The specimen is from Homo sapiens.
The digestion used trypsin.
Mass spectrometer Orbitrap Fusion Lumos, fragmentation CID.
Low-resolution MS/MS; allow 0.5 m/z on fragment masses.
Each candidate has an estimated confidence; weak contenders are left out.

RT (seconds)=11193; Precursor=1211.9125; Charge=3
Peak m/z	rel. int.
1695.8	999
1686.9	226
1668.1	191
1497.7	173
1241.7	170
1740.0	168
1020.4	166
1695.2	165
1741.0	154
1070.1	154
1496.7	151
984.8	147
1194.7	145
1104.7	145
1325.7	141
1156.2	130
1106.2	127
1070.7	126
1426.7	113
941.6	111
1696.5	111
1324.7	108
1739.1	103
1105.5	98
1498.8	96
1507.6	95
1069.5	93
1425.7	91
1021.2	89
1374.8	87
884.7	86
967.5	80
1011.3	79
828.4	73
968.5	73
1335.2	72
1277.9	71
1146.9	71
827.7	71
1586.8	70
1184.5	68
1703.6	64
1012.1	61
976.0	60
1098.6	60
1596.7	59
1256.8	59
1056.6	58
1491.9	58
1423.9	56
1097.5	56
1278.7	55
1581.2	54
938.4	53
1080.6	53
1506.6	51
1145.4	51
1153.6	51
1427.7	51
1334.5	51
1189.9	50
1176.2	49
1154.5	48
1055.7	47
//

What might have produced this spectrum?
(tmt)-AYC(cam)GFLRPGVSSENLSAVATGNWGC(cam)GAFGGDAR
Estimated confidence: 99%

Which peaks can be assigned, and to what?
a14 1740.0
b17(2+) 1020.4
b31(2+) 1695.2
y15 1496.7
b16(2+) 984.8
b8 1194.7
b6 941.6
y13 1324.7
y14 1425.7
b14(2+) 884.7
y10 967.5
b5 828.4
b13(2+) 827.7
b7 1097.5
b7-NH3 1080.6
y11 1153.6
b23(2+) 1334.5
y21(2+) 1055.7

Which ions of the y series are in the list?
y10, y11, y13, y14, y15 and y21.

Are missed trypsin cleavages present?
None.